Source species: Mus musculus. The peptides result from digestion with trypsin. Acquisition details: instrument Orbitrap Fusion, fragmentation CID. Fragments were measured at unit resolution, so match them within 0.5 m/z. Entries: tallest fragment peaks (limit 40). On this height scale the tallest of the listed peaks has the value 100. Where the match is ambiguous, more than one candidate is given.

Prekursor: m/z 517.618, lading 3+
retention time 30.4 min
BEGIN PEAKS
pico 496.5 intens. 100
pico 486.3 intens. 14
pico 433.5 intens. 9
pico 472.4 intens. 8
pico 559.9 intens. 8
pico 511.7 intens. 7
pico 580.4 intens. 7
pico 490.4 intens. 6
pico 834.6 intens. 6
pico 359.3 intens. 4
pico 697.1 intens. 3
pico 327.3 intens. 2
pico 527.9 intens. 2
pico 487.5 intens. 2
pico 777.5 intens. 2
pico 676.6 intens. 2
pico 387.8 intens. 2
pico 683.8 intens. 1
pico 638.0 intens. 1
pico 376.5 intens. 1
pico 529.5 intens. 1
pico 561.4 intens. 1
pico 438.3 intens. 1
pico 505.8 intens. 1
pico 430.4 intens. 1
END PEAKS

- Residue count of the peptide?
  The peptide is 10 residues long.

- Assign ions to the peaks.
  y2 +GK(tmt) (433.5) | y3 +M(ox) (580.4) | b2 +(tmt)-AE (430.4) | b3 +V (529.5) | b4 +F (676.6) | b5 +T (777.5) | b6 +G (834.6) | b7^2 +H (486.3) | b8^2 +M(ox) (559.9)

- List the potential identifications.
  (tmt)-AEVFTGHM(ox)GK(tmt)
Probability: 99%
Alternative assignments: none

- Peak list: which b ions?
  b2, b3, b4, b5, b6, b7 and b8.

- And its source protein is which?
  ATP synthase F(1) complex catalytic subunit beta, mitochondrial (Atp5f1b, P56480), residues 471 to 480.

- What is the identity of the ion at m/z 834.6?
  That's b6 at m/z 834.6, in other words the first 6 residues (AEVFTG), charge 1+.